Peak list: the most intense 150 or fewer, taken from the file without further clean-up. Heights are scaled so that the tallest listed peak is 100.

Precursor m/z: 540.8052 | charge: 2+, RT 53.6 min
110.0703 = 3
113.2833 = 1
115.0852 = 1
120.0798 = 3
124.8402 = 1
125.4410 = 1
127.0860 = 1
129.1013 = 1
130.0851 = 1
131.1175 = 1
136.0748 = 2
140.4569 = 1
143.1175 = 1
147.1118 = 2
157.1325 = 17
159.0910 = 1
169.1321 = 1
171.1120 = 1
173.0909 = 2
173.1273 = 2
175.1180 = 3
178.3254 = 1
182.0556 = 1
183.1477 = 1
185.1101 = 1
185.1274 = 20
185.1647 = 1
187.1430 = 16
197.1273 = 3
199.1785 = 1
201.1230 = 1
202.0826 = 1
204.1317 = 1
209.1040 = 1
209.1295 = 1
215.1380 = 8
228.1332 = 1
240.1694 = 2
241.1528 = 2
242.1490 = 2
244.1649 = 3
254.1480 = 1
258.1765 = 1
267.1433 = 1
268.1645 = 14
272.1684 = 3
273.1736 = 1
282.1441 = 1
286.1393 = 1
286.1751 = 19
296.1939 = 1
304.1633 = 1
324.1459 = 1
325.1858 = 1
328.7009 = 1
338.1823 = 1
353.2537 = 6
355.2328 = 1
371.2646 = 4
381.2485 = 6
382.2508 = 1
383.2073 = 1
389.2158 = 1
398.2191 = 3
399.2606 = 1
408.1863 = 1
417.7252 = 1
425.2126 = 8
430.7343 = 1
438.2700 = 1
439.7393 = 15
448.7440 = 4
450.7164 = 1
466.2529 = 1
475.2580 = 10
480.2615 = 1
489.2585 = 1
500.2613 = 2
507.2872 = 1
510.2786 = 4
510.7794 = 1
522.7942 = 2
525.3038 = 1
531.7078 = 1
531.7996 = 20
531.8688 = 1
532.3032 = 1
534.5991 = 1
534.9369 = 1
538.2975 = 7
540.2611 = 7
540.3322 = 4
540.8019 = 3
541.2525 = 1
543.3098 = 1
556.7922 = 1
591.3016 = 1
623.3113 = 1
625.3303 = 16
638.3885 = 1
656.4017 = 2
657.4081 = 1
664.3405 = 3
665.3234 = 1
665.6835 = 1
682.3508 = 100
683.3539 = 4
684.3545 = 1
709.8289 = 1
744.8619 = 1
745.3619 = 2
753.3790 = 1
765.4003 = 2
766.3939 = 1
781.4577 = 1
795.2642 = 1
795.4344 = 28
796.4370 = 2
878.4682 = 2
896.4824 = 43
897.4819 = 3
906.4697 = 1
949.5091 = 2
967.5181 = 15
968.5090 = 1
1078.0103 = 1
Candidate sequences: {"LATLGSLSYR": 0.99}
Modifications: none; Calculated monoisotopic mass: 1079.5975 Da; Precursor mass error: -1.5 ppm; Matched intensity: 82%; Bond coverage: 9 of 9; Precursor neutral mass: 1079.596 Da
Peak annotations: 136.0748 [imm(Y)] | 143.1175 [int(LG-CO)] | 157.1325 [a2] | 171.1120 [int(LG)] | 173.0909 [int(AT)] | 173.1273 [int(SL-CO)] | 175.1180 [y1] | 185.1274 [b2] | 187.1430 [int(TL-CO)] | 197.1273 [int(TL-H2O)] | 201.1230 [int(SL)] | 215.1380 [int(TL)] | 258.1765 [a3] | 268.1645 [b3-H2O] | 286.1751 [b3] | 304.1633 [y5-H2O^2+] | 338.1823 [y2] | 371.2646 [a4] | 381.2485 [b4-H2O] | 382.2508 [b4-H2O isotope] | 389.2158 [y7-H2O^2+] | 398.2191 [y7^2+] | 399.2606 [b4] | 408.1863 [y3-NH3] | 425.2126 [y3] | 438.2700 [b5-H2O] | 439.7393 [y8-H2O^2+] | 448.7440 [y8^2+] | 475.2580 [y9-H2O^2+] | 525.3038 [b6-H2O] | 531.7996 [p-H2O^2+] | 532.3032 [p-H2O^2+ isotope] | 538.2975 [y4] | 540.8019 [p^2+] | 543.3098 [b6] | 625.3303 [y5] | 638.3885 [b7-H2O] | 656.4017 [b7] | 657.4081 [b7 isotope] | 664.3405 [y6-H2O] | 665.3234 [y6-NH3] | 682.3508 [y6] | 683.3539 [y6 isotope] | 684.3545 [y6 2nd isotope] | 795.4344 [y7] | 796.4370 [y7 isotope] | 878.4682 [y8-H2O] | 896.4824 [y8] | 897.4819 [y8 isotope] | 949.5091 [y9-H2O] | 967.5181 [y9]

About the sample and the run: Species in the dataset: Yarrowia lipolytica and Rhodotorula toruloides. Conditions of this sample: strain: IFO0880; material: cells; method: label-free data-dependent acquisition, Orbitrap Fusion Lumos. The peptides result from digestion with trypsin. Which fragmentation method? HCD.